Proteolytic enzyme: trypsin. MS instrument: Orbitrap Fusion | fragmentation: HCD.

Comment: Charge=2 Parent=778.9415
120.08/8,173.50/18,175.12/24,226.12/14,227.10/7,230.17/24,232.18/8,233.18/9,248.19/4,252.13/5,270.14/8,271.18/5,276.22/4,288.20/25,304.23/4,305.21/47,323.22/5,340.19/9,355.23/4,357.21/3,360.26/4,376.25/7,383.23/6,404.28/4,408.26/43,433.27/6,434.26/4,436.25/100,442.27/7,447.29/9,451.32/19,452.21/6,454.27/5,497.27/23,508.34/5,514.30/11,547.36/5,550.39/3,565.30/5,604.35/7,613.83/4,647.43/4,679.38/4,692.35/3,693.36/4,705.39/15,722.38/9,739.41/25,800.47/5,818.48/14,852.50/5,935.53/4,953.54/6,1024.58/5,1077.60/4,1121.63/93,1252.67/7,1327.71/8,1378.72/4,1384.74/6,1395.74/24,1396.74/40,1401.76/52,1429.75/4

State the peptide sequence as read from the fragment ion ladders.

In neutral form, the 2+ precursor at m/z 778.9415 has a mass of 1555.868 Da.

y series, read from the C-terminus, starting from water plus a proton (19.018):
y1 175.12: +156.10 = R
y2 288.20: +113.08 = L/I
y4 514.30: +226.10 = a gap that may be E + P (this step gives no order)
y6 739.41: +225.11 = a gap that may be P + Q (this step gives no order)
y7 852.50: +113.09 = L/I
y8 953.54: +101.04 = T
y9 1024.58: +71.04 = A
y10 1121.63: +97.05 = P
Remainder from the last y ion to MH+: 435.25 = M with the terminal +304.21

Start at 1.007 (a proton) and follow the b series from the N-terminus:
b1 436.25: +435.24 = M with the terminal +304.21
b3 604.35: +168.10 = a gap that may be A + P (this step gives no order)
b4 705.39: +101.04 = T
b5 818.48: +113.09 = L/I

What the steps support is [TMTpro]-MPATL(225.11 Da)(226.10 Da)LR; they leave the rest open. Any L could be I.

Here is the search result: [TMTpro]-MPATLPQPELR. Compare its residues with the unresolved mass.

225.11 Da is PQ, whose residues add up to 225.111.
226.10 Da is PE, whose residues add up to 226.095.
Whole peptide: calculated 1555.872 Da, measured 1555.868.

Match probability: 99%
Peak annotations:
ion	m/z
b1	436.25
y10	1121.63
cleaved tag	305.21
a1	408.26
y2	288.20
y6	739.41
y1	175.12
y4-NH3	497.27
b4	705.39
int(PQ)	226.12
b5	818.48
y4	514.30
int(PEL)	340.19
y6-NH3	722.38
int(PAT)	270.14
int(PE)	227.10
b3	604.35
int(PATL)	383.23
int(PQPE)	452.21
y8	953.54
y2-NH3	271.18
int(PQPEL)	565.30
int(PAT-H2O)	252.13
y9	1024.58
b5-H2O	800.47
y7	852.50
y8-H2O	935.53